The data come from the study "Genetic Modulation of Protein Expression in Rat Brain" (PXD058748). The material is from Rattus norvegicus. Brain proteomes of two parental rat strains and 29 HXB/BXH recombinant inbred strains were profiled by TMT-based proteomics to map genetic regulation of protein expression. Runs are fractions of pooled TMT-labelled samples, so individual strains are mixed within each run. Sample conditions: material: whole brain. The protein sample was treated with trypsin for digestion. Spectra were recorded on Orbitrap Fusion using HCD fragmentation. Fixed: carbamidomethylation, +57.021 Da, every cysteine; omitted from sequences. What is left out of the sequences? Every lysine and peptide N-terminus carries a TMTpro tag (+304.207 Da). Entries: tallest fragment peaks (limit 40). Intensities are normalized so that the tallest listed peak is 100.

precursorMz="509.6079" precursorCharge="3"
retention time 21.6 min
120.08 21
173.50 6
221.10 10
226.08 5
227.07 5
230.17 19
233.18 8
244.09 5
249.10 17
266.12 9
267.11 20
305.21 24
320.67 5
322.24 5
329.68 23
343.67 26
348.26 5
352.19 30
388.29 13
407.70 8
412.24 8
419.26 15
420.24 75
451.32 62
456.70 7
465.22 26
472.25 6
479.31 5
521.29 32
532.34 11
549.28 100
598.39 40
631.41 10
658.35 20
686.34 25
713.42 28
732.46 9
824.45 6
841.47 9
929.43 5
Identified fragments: {"451.32": "y1", "598.39": "y2", "713.42": "y3", "841.47": "y4", "420.24": "b1", "549.28": "b2", "686.34": "b3", "343.67": "b3(2+)", "407.70": "b4(2+)", "929.43": "b5", "465.22": "b5(2+)", "824.45": "y4-17", "412.24": "y4-18(2+)", "456.70": "b5-17(2+)", "521.29": "a2", "658.35": "a3", "244.09": "int(QD)", "249.10": "int(EH-18)", "266.12": "int(HQ)", "267.11": "int(EH)", "120.08": "imm(F)", "305.21": "cleaved tag"}
Ranking: {"DEHQDFK": "very high, 99%"}
PTMs: only the fixed ones
Elemental formula: C55[13C]14H105N13[15N]4O21
Calculated monoisotopic mass: 1525.8022 Da
Precursor error: -0.2 ppm
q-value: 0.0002
Species: Rattus norvegicus
Residues the ladder does not order: none